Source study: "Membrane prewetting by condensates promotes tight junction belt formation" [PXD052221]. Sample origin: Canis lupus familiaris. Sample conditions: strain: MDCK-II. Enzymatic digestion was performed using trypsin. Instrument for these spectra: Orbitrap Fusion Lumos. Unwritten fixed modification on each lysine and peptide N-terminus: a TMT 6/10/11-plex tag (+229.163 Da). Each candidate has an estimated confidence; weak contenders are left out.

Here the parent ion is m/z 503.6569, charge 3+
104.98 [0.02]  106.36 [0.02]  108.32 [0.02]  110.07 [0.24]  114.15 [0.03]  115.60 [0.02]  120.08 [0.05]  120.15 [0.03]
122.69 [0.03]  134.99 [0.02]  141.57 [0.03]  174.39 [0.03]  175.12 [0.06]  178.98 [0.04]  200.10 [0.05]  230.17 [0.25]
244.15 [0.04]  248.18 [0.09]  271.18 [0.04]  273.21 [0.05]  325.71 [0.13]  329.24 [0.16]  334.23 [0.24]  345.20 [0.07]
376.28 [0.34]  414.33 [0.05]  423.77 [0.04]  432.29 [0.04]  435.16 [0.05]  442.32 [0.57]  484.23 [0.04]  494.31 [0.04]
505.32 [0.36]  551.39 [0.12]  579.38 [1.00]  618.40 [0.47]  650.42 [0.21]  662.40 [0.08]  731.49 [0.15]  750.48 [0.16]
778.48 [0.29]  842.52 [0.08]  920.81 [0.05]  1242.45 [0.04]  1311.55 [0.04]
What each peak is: 376.28 (y1+ +K), 505.32 (y2+ +E), 618.40 (y3+ +L), 731.49 (y4+ +I), 329.24 (b1+ +V), 442.32 (b2+ +L), 579.38 (b3+ +H), 650.42 (b4+ +A), 325.71 (b4++), 778.48 (b5+ +Q), 842.52 (y5-NH3+), 494.31 (b7-NH3++), 414.33 (a2+), 551.39 (a3+), 750.48 (a5+), 200.10 (int. AQ), 110.07 (imm(H)), 230.17 (whole tag)
Sequence: VLHAQILEK
Reliability: high
Modified residues: only the fixed ones
Molecular formula: C64[13C]8H123N15[15N]2O17
Matched intensity: 78%
Bond coverage: 8 of 8
Neutral mass: 1507.949 Da
Residues the ladder does not order: none